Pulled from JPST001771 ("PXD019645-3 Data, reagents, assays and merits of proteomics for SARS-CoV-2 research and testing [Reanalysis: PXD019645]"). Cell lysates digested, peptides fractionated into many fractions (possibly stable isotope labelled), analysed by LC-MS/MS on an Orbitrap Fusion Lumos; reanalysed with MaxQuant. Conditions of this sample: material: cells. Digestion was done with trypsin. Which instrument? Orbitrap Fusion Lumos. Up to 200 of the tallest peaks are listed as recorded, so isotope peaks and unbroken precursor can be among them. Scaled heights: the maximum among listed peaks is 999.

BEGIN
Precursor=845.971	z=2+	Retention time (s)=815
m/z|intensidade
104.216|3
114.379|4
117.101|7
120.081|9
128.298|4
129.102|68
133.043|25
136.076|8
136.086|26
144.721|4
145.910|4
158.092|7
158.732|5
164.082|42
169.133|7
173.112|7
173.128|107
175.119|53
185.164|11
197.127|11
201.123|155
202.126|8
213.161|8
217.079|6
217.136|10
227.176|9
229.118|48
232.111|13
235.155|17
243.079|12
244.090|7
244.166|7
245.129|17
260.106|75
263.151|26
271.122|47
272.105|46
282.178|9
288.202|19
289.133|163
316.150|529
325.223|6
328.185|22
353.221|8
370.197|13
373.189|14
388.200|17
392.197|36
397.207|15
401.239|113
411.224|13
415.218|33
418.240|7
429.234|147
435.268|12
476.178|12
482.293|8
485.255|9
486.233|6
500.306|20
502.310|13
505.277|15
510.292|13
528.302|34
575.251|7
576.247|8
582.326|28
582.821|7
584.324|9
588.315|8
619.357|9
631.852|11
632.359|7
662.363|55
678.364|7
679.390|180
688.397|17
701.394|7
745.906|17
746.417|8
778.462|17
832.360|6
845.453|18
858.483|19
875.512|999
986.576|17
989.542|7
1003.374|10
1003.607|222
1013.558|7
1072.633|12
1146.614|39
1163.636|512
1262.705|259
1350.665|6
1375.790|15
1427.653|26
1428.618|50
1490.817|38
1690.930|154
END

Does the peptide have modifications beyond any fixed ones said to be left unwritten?
Yes, namely carbamidomethylation on C6.

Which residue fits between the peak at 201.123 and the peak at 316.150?
The gap equals 115.027 and corresponds to aspartate (D), which has a residue mass of 115.027.

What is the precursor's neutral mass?
Take the m/z, subtract 1.00728, multiply what remains by 2, and you get 1689.927 Da.

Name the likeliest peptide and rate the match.
1) SLDIVC[Carbamidomethyl]KPVPFFLR | 99%

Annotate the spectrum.
120.081 = imm(F) | 133.043 = imm(C(cam)) | 158.092 = y1-17 | 169.133 = int. PV-28 | 173.128 = a2 | 175.119 = y1 | 185.164 = int. IV-28 | 197.127 = int. PV | 201.123 = b2 | 202.126 = b2 13C | 213.161 = int. IV | 229.118 = int. LD | 232.111 = int. VC[Carbamidomethyl]-28 | 245.129 = int. PF | 260.106 = int. VC[Carbamidomethyl] | 288.202 = y2 | 289.133 = int. C[Carbamidomethyl]K | 316.150 = b3 | 325.223 = int. KPV | 328.185 = int. DIV | 373.189 = int. IVC[Carbamidomethyl] | 388.200 = int. VC[Carbamidomethyl]K | 392.197 = int. PFF | 401.239 = a4 | 411.224 = b4-18 | 418.240 = y3-17 | 429.234 = b4 | 435.268 = y3 | 485.255 = int. VC[Carbamidomethyl]KP | 500.306 = a5 | 502.310 = y8(2+) | 505.277 = int. PFFL | 510.292 = b5-18 | 528.302 = b5 | 582.326 = y9(2+) | 588.315 = int. PVPFF | 631.852 = y10(2+) | 632.359 = y10(2+) 13C | 662.363 = y5-17 | 679.390 = y5 | 688.397 = y11(2+) | 745.906 = y12(2+) | 778.462 = y6 | 858.483 = y7-17 | 875.512 = y7 | 986.576 = y8-17 | 1003.607 = y8 | 1146.614 = y9-17 | 1163.636 = y9 | 1262.705 = y10 | 1375.790 = y11 | 1490.817 = y12 | 1690.930 = parent

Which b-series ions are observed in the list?
b2, b3, b4 and b5.

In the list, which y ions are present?
y1, y2, y3, y5, y6, y7, y8, y9, y10, y11 and y12.

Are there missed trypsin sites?
Missed sites: 0.